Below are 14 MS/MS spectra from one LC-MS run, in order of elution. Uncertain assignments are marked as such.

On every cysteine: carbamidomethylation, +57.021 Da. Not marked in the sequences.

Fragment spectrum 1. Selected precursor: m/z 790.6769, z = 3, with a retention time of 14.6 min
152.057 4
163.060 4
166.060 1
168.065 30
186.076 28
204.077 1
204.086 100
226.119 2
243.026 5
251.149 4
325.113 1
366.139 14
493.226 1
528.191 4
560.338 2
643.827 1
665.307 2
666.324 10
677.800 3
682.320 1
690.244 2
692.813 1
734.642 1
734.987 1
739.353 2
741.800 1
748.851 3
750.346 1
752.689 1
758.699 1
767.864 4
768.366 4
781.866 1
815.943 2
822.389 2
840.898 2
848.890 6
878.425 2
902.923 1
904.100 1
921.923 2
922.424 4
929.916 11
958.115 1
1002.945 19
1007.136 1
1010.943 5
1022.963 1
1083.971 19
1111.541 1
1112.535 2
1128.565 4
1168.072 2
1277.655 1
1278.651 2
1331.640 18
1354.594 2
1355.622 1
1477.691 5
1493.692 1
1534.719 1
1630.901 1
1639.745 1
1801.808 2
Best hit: IHN(HexNAc3Hex3Fuc1)VTASDSGK
Confidence: fairly confident
Competing matches: none found
Elemental formula: C94H156N18O52
Share of listed intensity explained: 70%
Fragment ions: {"204.09": "oxonium HexNAc", "168.07": "oxonium HexNAc-2H2O", "186.08": "oxonium HexNAc-H2O", "1331.64": "Y1", "366.14": "oxonium HexHexNAc", "929.92": "Y4(2+)", "666.32": "Y1(2+)", "848.89": "Y3(2+)", "1477.69": "Y1+Fuc", "1010.94": "Y5(2+)", "768.37": "Y2(2+) isotope", "251.15": "b2", "1128.57": "Y0", "767.86": "Y2(2+)", "528.19": "oxonium Hex2HexNAc", "878.43": "y9", "665.31": "y7", "840.90": "Y2+Fuc(2+)", "739.35": "Y1+Fuc(2+)", "1534.72": "Y2", "493.23": "y5"}

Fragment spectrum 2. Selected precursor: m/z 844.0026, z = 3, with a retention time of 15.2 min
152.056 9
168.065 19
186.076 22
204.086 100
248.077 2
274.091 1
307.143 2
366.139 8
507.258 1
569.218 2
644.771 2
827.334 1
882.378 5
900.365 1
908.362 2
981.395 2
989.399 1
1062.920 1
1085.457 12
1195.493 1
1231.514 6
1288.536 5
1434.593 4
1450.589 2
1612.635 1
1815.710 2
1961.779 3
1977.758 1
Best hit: CN(HexNAc5Hex3Fuc1)TSLCK
Confidence: fairly confident
Competing matches: none found
Elemental formula: C97H164N16O57S2
Share of listed intensity explained: 86%
Fragment ions: {"204.09": "oxonium HexNAc", "186.08": "oxonium HexNAc-H2O", "168.07": "oxonium HexNAc-2H2O", "1085.46": "Y1", "366.14": "oxonium HexHexNAc", "1231.51": "Y1+Fuc", "882.38": "Y0", "1288.54": "Y2", "1434.59": "Y2+Fuc", "1450.59": "Y3", "307.14": "y2", "644.77": "Y2(2+)", "1612.64": "Y4", "507.26": "y4"}

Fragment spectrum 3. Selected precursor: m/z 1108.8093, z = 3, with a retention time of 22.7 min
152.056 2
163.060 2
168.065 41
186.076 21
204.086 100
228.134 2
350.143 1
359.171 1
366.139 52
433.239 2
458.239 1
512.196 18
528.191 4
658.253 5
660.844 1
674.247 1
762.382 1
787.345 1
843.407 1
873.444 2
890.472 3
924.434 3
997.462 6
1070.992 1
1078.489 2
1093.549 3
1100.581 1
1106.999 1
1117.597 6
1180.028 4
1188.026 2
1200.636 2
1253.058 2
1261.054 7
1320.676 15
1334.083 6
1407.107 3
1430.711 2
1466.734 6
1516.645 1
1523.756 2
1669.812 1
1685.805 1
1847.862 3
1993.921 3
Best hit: VQPFNVTQGK with an N-glycan of about 2206 Da, composition not settled, taking the precursor as the M+1 isotope peak
Confidence: fairly confident
Competing matches: none found
Fragment ions: {"204.09": "oxonium HexNAc", "366.14": "oxonium HexHexNAc", "168.07": "oxonium HexNAc-2H2O", "186.08": "oxonium HexNAc-H2O", "512.20": "oxonium HexHexNAcFuc", "1320.68": "Y1", "1117.60": "Y0", "1466.73": "Y1+Fuc", "528.19": "oxonium Hex2HexNAc", "1847.86": "Y4", "890.47": "y8", "924.43": "Y4(2+)", "1523.76": "Y2", "228.13": "b2", "433.24": "y4", "873.44": "y8-NH3", "458.24": "internal PFNV", "359.17": "internal PFN", "1685.81": "Y3", "762.38": "Y2(2+)", "1669.81": "Y2+Fuc", "843.41": "Y3(2+)", "660.84": "Y1(2+)"}

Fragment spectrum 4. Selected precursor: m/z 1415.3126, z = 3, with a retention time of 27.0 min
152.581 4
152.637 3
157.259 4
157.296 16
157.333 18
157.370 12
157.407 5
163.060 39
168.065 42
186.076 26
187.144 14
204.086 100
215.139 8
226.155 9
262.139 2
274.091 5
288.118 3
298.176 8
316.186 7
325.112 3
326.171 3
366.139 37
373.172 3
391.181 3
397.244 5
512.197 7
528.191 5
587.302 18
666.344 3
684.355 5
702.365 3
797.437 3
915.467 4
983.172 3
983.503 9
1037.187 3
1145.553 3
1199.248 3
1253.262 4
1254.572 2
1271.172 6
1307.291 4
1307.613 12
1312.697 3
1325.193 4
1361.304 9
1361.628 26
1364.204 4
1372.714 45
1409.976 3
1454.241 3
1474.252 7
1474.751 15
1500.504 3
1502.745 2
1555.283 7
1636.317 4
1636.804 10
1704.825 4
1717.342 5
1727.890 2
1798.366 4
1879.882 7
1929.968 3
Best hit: TITVSAELPKPSISSNNSKPVEDK carrying about 1703 Da of N-glycan of unsettled composition
Confidence: fairly confident
Competing matches: none found
Fragment ions: {"204.09": "oxonium HexNAc", "1372.71": "Y1(2+)", "168.07": "oxonium HexNAc-2H2O", "366.14": "oxonium HexHexNAc", "186.08": "oxonium HexNAc-H2O", "587.30": "y5", "1474.75": "Y2(2+) isotope", "187.14": "a2", "983.50": "Y2(3+) isotope", "226.16": "internal PK", "215.14": "b2", "298.18": "b3-H2O", "1474.25": "Y2(2+)", "1555.28": "Y3(2+)", "316.19": "b3", "1271.17": "Y0(2+)", "528.19": "oxonium Hex2HexNAc", "684.36": "b7-H2O", "397.24": "b4-H2O", "1717.34": "Y5(2+)", "1636.32": "Y4(2+)", "288.12": "internal SAE", "983.17": "Y2(3+)", "702.37": "b7", "373.17": "y3-H2O", "391.18": "y3", "1037.19": "Y3(3+)", "326.17": "internal PVE", "797.44": "b8-H2O", "262.14": "y2"}

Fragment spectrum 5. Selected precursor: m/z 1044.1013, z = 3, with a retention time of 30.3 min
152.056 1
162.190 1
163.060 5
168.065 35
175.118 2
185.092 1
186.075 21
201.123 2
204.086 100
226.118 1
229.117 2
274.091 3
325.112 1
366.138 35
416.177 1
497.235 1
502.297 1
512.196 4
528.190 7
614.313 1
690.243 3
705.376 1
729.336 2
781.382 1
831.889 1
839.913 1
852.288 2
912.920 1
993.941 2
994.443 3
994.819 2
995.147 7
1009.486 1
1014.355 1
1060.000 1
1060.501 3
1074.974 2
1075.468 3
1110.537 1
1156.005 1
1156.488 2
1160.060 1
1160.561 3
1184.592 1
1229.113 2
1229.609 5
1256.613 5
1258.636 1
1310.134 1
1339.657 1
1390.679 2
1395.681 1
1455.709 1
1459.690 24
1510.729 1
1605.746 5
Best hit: DIYTFDGALNK carrying about 1874 Da of N-glycan of unsettled composition
Confidence: fairly confident
Competing matches: none found
Fragment ions: {"204.09": "oxonium HexNAc", "168.07": "oxonium HexNAc-2H2O", "366.14": "oxonium HexHexNAc", "1459.69": "Y1", "186.08": "oxonium HexNAc-H2O", "528.19": "oxonium Hex2HexNAc", "1605.75": "Y1+Fuc", "1256.61": "Y0", "512.20": "oxonium HexHexNAcFuc", "1075.47": "Y5(2+) isotope", "994.44": "Y4(2+) isotope", "201.12": "a2", "229.12": "b2", "1074.97": "Y5(2+)", "993.94": "Y4(2+)", "912.92": "Y3(2+)", "502.30": "y5", "831.89": "Y2(2+)"}

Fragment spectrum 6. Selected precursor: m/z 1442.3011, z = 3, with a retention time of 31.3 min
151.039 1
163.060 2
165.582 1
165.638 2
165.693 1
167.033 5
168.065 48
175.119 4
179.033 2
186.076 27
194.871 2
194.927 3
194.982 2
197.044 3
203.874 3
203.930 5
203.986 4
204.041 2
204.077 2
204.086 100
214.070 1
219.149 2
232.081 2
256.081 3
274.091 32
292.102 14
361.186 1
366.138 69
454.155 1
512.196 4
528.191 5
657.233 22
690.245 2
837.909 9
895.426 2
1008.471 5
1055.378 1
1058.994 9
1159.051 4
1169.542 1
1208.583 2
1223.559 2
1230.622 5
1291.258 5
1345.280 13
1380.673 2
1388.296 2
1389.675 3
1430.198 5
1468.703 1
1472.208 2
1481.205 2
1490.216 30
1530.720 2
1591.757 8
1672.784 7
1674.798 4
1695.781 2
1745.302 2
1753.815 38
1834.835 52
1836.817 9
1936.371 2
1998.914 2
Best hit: FVNVTVTPEDQCRPNNVCTGVLTR plus an N-glycan near 1549 Da; its composition is open
Confidence: fairly confident
Competing matches: none found
Fragment ions: {"204.09": "oxonium HexNAc", "366.14": "oxonium HexHexNAc", "1834.84": "Y5(2+)", "168.07": "oxonium HexNAc-2H2O", "1753.82": "Y4(2+)", "274.09": "oxonium NeuAc-H2O", "1490.22": "Y1(2+)", "186.08": "oxonium HexNAc-H2O", "657.23": "oxonium HexHexNAcNeuAc", "292.10": "oxonium NeuAc", "837.91": "y14(2+)", "1058.99": "y18(2+)", "1591.76": "Y2(2+)", "1672.78": "Y3(2+)", "528.19": "oxonium Hex2HexNAc", "1008.47": "y17(2+)", "175.12": "y1", "1159.05": "y20(2+)", "1674.80": "y14", "1208.58": "y21(2+)", "895.43": "y15(2+)", "1998.91": "y17-NH3", "219.15": "a2", "1223.56": "Y5(3+)", "361.19": "b3", "1169.54": "Y4(3+)"}

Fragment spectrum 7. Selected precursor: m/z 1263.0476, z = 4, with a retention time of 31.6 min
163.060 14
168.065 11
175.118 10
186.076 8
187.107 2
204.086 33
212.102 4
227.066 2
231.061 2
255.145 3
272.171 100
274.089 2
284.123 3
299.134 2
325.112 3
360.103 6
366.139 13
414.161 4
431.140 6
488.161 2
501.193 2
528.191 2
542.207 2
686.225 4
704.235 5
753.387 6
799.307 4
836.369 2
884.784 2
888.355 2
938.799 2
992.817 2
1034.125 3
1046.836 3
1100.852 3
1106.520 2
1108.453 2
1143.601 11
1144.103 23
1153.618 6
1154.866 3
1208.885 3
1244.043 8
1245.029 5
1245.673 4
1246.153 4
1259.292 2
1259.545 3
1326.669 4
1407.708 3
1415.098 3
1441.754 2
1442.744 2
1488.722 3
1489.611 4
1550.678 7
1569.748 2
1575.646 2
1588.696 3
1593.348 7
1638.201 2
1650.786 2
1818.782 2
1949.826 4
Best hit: unknown

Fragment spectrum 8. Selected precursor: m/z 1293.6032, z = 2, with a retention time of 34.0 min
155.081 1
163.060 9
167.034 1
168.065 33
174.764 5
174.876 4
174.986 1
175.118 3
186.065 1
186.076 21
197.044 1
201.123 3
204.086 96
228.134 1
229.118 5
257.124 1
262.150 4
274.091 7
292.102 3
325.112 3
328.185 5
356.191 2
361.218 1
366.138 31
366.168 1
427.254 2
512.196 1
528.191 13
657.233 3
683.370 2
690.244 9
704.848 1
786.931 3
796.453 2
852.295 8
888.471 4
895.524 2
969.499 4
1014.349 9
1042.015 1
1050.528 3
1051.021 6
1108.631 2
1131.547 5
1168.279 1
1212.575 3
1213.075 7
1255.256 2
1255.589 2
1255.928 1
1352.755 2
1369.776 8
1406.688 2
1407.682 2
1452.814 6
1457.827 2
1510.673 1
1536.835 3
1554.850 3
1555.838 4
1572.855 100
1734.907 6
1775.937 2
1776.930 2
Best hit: DLVVQQLVNVSR carrying about 1216 Da of N-glycan of unsettled composition
Confidence: fairly confident
Competing matches: none found
Fragment ions: {"1572.86": "Y1", "204.09": "oxonium HexNAc", "168.07": "oxonium HexNAc-2H2O", "366.14": "oxonium HexHexNAc", "186.08": "oxonium HexNAc-H2O", "528.19": "oxonium Hex2HexNAc", "1369.78": "Y0", "1051.02": "Y4(2+) isotope", "1131.55": "Y5(2+)", "229.12": "b2", "328.19": "b3", "262.15": "y2", "969.50": "Y3(2+)", "888.47": "Y2(2+)", "1050.53": "Y4(2+)", "175.12": "y1", "786.93": "Y1(2+)", "201.12": "a2", "1776.93": "Y2 isotope", "895.52": "b8", "427.25": "b4", "796.45": "b7", "356.19": "internal VQQ", "1775.94": "Y2", "683.37": "b6", "1108.63": "b10", "361.22": "y3", "228.13": "internal VQ", "257.12": "internal QQ"}

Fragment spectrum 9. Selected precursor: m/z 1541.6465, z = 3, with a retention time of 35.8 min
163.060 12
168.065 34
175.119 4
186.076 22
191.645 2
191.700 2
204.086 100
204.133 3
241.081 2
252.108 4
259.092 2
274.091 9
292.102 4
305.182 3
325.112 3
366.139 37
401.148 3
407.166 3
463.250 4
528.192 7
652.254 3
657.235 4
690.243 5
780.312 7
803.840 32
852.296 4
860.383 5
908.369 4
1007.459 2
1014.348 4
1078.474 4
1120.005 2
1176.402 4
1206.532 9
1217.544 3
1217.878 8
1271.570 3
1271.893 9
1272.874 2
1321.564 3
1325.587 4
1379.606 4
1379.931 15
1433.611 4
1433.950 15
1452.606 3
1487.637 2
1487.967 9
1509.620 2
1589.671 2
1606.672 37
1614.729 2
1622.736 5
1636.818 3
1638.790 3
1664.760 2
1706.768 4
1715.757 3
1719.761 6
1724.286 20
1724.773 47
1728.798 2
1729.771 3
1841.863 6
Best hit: NHTYNTYIGQGYIIPGMDQGLQGACMGER carrying about 1378 Da of N-glycan of unsettled composition
Confidence: fairly confident
Competing matches: none found
Fragment ions: {"204.09": "oxonium HexNAc", "366.14": "oxonium HexHexNAc", "1606.67": "y15", "168.07": "oxonium HexNAc-2H2O", "803.84": "y15(2+)", "186.08": "oxonium HexNAc-H2O", "1379.93": "Y5(3+) isotope", "1206.53": "y11", "1217.88": "Y2(3+) isotope", "528.19": "oxonium Hex2HexNAc", "780.31": "y7", "1719.76": "y16", "860.38": "y16(2+)", "1622.74": "Y0(2+)", "908.37": "y8", "1379.61": "Y5(3+)", "175.12": "y1", "1325.59": "Y4(3+)", "252.11": "b2", "1078.47": "y10", "1638.79": "b14", "1217.54": "Y2(3+)", "1321.56": "y12", "652.25": "y5", "401.15": "internal PGMD", "1271.57": "Y3(3+)", "1452.61": "y13", "1509.62": "y14", "1007.46": "b8"}

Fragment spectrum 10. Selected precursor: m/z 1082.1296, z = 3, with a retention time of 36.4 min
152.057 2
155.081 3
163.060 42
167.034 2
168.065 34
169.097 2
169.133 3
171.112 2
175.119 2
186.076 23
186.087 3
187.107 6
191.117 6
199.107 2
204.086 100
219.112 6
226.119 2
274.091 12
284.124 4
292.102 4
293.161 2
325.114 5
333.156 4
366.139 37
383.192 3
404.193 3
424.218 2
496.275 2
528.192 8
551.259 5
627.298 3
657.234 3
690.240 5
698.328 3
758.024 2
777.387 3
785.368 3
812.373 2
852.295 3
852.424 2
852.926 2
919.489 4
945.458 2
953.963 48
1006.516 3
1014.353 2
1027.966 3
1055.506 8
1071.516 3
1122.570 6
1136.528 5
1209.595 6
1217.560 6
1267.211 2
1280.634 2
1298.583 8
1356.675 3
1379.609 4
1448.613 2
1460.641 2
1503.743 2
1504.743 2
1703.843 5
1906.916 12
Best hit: AFGQFFSPGEVIYNK plus an N-glycan near 1541 Da; its composition is open
Confidence: fairly confident
Competing matches: none found
Fragment ions: {"204.09": "oxonium HexNAc", "953.96": "Y1(2+)", "366.14": "oxonium HexHexNAc", "168.07": "oxonium HexNAc-2H2O", "186.08": "oxonium HexNAc-H2O", "1906.92": "Y1", "528.19": "oxonium Hex2HexNAc", "1055.51": "Y2(2+)", "1298.58": "Y5(2+)", "1217.56": "Y4(2+)", "191.12": "a2", "219.11": "b2", "1136.53": "Y3(2+)", "1703.84": "Y0", "551.26": "b5", "919.49": "y8", "333.16": "internal FGQ", "284.12": "internal PGE", "698.33": "b6", "383.19": "internal PGEV", "186.09": "internal GQ", "404.19": "b4", "785.37": "b7", "1006.52": "y9", "155.08": "internal PG", "424.22": "y3", "758.02": "Y3(3+)", "852.93": "Y0(2+) isotope", "496.28": "internal PGEVI", "1280.63": "b12", "852.42": "Y0(2+)"}

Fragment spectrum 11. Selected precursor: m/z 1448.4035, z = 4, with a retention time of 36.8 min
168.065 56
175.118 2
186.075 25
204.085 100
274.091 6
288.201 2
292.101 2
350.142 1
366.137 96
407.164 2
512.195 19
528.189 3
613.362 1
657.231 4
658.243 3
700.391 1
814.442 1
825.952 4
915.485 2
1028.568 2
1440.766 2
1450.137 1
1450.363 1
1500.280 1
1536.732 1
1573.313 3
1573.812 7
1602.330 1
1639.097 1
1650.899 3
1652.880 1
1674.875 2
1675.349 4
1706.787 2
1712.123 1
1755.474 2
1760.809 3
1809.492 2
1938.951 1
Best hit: RSN(HexNAc7Hex7Fuc1NeuAc1)YTPITNVPPEVTVLTNSPVELR via the M+1 peak
Confidence: fairly confident
Competing matches: none found
Elemental formula: C238H390N42O122
Share of listed intensity explained: 91%
Fragment ions: {"204.09": "oxonium HexNAc", "366.14": "oxonium HexHexNAc", "168.07": "oxonium HexNAc-2H2O", "186.08": "oxonium HexNAc-H2O", "512.20": "oxonium HexHexNAcFuc", "1573.81": "Y1+Fuc(2+) isotope", "274.09": "oxonium NeuAc-H2O", "825.95": "y15(2+)", "657.23": "oxonium HexHexNAcNeuAc", "1650.90": "y15", "528.19": "oxonium Hex2HexNAc", "1573.31": "Y1+Fuc(2+)", "292.10": "oxonium NeuAc", "175.12": "y1", "288.20": "y2", "915.49": "y8", "1028.57": "y9", "613.36": "y5", "814.44": "y7", "1500.28": "Y1(2+)", "700.39": "y6"}

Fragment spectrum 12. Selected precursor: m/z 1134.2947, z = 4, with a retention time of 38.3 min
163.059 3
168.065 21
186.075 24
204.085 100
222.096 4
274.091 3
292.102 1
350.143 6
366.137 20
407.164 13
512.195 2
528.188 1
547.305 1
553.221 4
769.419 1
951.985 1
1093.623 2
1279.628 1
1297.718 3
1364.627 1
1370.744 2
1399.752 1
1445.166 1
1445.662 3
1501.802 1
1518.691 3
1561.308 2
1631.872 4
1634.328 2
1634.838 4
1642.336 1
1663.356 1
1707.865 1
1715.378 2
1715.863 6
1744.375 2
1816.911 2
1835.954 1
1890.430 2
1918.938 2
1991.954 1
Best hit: unknown

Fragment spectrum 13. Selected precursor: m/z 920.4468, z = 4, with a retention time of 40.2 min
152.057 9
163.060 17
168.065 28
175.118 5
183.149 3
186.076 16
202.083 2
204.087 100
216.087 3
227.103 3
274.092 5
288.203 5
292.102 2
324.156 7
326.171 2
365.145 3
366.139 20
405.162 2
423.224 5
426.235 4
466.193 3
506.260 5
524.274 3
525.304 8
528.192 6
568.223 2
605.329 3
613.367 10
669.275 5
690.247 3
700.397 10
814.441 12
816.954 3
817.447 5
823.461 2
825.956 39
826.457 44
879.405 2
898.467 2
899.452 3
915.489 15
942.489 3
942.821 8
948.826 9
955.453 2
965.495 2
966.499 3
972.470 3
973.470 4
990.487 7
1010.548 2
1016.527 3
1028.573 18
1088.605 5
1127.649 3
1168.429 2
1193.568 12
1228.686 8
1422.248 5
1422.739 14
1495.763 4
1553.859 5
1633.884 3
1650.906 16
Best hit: unassigned

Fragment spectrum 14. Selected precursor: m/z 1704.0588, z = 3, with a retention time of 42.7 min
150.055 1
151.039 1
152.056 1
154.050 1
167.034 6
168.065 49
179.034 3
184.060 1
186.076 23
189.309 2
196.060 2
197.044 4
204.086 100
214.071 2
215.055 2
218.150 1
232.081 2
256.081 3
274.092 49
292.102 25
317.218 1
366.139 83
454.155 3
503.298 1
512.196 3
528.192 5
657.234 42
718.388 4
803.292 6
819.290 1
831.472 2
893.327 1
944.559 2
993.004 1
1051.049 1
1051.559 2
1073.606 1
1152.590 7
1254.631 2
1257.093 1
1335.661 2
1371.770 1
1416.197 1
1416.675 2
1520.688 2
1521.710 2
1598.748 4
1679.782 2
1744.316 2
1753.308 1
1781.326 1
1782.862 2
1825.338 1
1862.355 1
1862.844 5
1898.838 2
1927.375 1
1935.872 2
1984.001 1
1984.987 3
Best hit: VLSN(HexNAc5Hex6Fuc1NeuAc3)NSDANLELINTWVAK via the M+2 peak
Confidence: fairly confident
Competing matches: none found
Elemental formula: C207H335N33O114
Share of listed intensity explained: 84%
Fragment ions: {"204.09": "oxonium HexNAc", "366.14": "oxonium HexHexNAc", "168.07": "oxonium HexNAc-2H2O", "274.09": "oxonium NeuAc-H2O", "657.23": "oxonium HexHexNAcNeuAc", "292.10": "oxonium NeuAc", "186.08": "oxonium HexNAc-H2O", "1152.59": "Y1(2+)", "528.19": "oxonium Hex2HexNAc", "718.39": "y6", "512.20": "oxonium HexHexNAcFuc", "1984.99": "y18-NH3", "944.56": "y8", "831.47": "y7", "1051.56": "Y0(2+) isotope", "1073.61": "y9", "317.22": "y3", "1984.00": "y18-H2O", "218.15": "y2", "1371.77": "y12", "503.30": "y4", "993.00": "y18-NH3(2+)", "1051.05": "Y0(2+)"}

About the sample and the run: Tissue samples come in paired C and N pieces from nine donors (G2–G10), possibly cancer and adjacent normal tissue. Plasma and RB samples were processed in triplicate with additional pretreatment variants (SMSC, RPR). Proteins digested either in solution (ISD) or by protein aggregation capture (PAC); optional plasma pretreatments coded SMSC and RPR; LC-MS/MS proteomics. Protein cleavage by trypsin. Fragment ions were generated by HCD.